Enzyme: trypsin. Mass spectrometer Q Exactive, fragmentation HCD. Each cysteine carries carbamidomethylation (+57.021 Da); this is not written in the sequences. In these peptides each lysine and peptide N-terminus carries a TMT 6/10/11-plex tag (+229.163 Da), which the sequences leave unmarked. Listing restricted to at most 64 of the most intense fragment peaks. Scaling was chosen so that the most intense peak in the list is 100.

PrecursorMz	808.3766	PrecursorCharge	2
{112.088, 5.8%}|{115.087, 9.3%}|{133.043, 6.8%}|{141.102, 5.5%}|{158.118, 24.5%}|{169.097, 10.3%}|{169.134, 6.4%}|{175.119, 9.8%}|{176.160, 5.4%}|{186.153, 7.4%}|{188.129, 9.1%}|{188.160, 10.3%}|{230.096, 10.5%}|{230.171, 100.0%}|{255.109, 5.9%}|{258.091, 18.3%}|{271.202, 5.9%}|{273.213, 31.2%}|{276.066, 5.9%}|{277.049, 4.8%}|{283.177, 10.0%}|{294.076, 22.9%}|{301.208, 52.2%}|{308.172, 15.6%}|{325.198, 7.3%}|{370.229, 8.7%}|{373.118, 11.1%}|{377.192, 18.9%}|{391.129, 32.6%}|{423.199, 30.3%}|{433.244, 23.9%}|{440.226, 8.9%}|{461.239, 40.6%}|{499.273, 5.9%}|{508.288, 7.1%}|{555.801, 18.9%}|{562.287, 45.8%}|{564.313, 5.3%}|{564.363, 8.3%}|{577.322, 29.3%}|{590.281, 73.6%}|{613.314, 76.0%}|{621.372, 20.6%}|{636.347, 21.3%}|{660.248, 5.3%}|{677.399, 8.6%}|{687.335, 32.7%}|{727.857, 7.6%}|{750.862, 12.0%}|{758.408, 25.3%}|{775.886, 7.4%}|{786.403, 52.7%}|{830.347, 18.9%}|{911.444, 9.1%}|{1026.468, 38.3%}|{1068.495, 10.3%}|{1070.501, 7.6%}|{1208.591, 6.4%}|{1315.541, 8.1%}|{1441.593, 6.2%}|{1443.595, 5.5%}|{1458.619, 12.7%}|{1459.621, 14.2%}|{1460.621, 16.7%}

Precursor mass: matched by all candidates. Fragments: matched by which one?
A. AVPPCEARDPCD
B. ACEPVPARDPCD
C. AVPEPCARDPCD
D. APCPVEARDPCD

B, i.e. ACEPVPARDPCD. Match counts for b and y ions: 6 for A, 12 for B, 6 for C and 6 for D.

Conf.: 0.99
Ion assignments: {"294.076": "y2", "391.129": "y3", "830.347": "y7", "1026.468": "y9", "1315.541": "y11", "301.208": "b1", "461.239": "b2", "590.281": "b3", "687.335": "b4", "786.403": "b5", "555.801": "b8(2+)", "613.314": "b9(2+)", "276.066": "y2-H2O", "373.118": "y3-H2O", "1208.591": "b9-NH3", "273.213": "a1", "433.244": "a2", "562.287": "a3", "758.408": "a5", "141.102": "int. PA-CO", "169.097": "int. PA", "230.096": "int. PC-CO", "258.091": "int. PC", "325.198": "int. PAR", "440.226": "int. PARD", "636.347": "int. PVPARD", "112.088": "imm(R-NH3)", "133.043": "imm(C(cam))", "230.171": "intact tag"}